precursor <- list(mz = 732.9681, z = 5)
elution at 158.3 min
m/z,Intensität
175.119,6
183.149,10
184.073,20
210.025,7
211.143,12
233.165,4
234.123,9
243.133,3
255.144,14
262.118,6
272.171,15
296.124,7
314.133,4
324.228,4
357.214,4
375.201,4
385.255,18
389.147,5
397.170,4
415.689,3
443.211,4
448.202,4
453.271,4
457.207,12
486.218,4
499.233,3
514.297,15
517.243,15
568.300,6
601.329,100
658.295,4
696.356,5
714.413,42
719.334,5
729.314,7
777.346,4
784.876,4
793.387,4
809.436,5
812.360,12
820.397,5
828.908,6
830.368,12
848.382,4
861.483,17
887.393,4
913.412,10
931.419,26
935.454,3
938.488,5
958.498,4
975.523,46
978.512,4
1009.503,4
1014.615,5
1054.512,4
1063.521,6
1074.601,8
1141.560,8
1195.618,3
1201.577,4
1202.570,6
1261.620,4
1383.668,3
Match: KDLC(+57.02)PDTTPLLEDQIEKEFENAVNFISEIPR - secure
Theoretical neutral mass: 3659.8029 Da; Mass error: +0.3 ppm; From protein: Apolipoprotein M (LOC123727780, A0ABM3D219); Residues: 190-220; Precursor neutral mass: 3659.804 Da; Order not fixed by the main ion series: K1-L3, P5-T7, P9-L10, L11-E12, D13-E18, F19-E20, N21-A22
Fragment ions: 601.329 [y(5)]; 975.523 [y(8)]; 714.413 [y(6)]; 931.419 [b(8)]; 385.255 [y(3)]; 861.483 [y(7)]; 514.297 [y(4)]; 272.171 [y(2)]; 517.243 [b(4)]; 255.144 [y(2)-NH3]; 812.360 [b(7)-H2O]; 457.207 [b(8)-H2O²⁺]; 830.368 [b(7)]; 211.143 [internal-PL]; 913.412 [b(8)-H2O]; 183.149 [internal-PL-CO]; 234.123 [internal-NF-CO]; 1141.560 [b(10)]; 1074.601 [y(9)]; 296.124 [internal-PDT-H2O]; 262.118 [internal-NF]; 568.300 [internal-PLLED]; 175.119 [y(1)]; 1063.521 [b(18)²⁺]; 696.356 [internal-PLLEDQ]; 389.147 [internal-DLC(+57.02)]; 1201.577 [b(20)²⁺]; 958.498 [y(8)-NH3]; 375.201 [internal-NFI]; 1009.503 [y(17)-NH3²⁺]; 314.133 [internal-PDT]; 324.228 [internal-PLL]; 357.214 [b(3)]; 1054.512 [b(18)-H2O²⁺]; 486.218 [internal-LEDQ]; 453.271 [internal-PLLE]; 243.133 [internal-LE]; 1383.668 [b(12)]; 415.689 [b(7)²⁺]; 499.233 [b(4)-H2O]

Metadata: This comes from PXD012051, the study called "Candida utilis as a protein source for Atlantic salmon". Origin (species): Salmo salar. Recorded for this sample: material: blood plasma. Proteolysis: trypsin. The instrument in this experiment was Q Exactive.